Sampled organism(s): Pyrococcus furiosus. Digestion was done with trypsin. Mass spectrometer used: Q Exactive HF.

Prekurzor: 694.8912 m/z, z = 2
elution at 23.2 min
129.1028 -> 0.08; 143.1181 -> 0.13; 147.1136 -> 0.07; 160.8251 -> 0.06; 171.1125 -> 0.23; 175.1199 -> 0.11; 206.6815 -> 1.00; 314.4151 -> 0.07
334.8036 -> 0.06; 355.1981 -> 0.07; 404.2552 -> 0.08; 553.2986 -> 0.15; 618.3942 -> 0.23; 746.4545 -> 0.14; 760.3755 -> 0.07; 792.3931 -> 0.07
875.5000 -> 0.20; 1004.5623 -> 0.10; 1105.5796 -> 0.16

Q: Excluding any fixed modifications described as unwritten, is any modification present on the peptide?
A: No reportable modification.

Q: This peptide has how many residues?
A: 12 residues.

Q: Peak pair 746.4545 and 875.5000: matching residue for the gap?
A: That is a gap of 129.0455, so it matches glutamate (E) (residue mass 129.0426).

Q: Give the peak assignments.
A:
171.1125: b2+
618.3942: y5+
875.5000: y7+
1105.5796: y9+
553.2986: y9++
746.4545: y6+
143.1181: a2+
175.1199: y1+
404.2552: y3+

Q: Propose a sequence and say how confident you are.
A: LGLTEEQTITKR - near certain